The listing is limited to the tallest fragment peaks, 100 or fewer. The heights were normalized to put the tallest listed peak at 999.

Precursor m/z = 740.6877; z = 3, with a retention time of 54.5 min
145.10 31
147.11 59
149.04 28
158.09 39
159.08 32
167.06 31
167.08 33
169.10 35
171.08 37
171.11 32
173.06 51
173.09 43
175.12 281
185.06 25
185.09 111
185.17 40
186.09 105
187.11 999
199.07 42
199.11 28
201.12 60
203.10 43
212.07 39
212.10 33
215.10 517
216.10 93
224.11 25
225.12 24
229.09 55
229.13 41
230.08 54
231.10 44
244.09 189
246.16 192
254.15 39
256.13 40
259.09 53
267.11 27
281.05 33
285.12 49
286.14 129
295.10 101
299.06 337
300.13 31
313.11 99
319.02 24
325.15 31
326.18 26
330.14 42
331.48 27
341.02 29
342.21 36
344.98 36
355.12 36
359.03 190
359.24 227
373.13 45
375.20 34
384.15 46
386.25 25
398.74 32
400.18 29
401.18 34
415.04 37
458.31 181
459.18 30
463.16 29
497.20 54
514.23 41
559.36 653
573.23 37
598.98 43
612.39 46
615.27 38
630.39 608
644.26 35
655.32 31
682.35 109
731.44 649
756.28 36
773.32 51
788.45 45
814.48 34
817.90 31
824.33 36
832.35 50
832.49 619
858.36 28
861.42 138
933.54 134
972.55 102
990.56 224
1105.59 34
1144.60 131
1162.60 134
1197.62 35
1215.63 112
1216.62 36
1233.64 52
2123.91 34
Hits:
1. DVANNTNEEAGDGTTTATVLAR - almost certain, 99%
Modified residues: none
Elemental formula: C88H146N28O39
Theoretical neutral mass: 2219.0302 Da
Share of listed intensity explained: 75%
Bonds covered: 19 of 21
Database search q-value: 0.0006
Precursor neutral mass: 2219.041 Da
Peak labels:
- y1, 175.12
- y2, 246.16
- y3, 359.24
- y4, 458.31
- y5, 559.36
- y6, 630.39
- y7, 731.44
- y8, 832.49
- y9, 933.54
- y10, 990.56
- y11, 1105.59
- y12, 1162.60
- y13, 1233.64
- b2, 215.10
- b3, 286.14
- b4, 400.18
- b5, 514.23
- b6, 615.27
- b8, 858.36
- y1-NH3, 158.09
- y2-NH3, 229.13
- y3-NH3, 342.21
- y6-H2O, 612.39
- y8-H2O, 814.48
- y10-H2O, 972.55
- y12-H2O, 1144.60
- y13-H2O, 1215.63
- y13-NH3, 1216.62
- b5-NH3, 497.20
- a2, 187.11
- int. TA-CO, 145.10
- int. GT, 159.08
- int. VA, 171.11
- int. GD, 173.06
- int. TA, 173.09
- int. TT-H2O, 185.09
- int. AN, 186.09
- int. TV, 201.12
- int. TT, 203.10
- int. NT, 216.10
- int. NN, 229.09
- int. GDG, 230.08
- int. EE-CO, 231.10
- int. NE, 244.09
- int. EE, 259.09
- int. ANN, 300.13
- int. NNT, 330.14
- int. NEE-H2O, 355.12
- int. NEE, 373.13
- int. ANNT, 401.18

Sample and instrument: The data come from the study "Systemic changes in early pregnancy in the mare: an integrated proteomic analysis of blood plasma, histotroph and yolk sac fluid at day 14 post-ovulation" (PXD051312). The sample was obtained from Equus caballus. Proteins were proteolysed with trypsin. MS/MS fragmentation: HCD.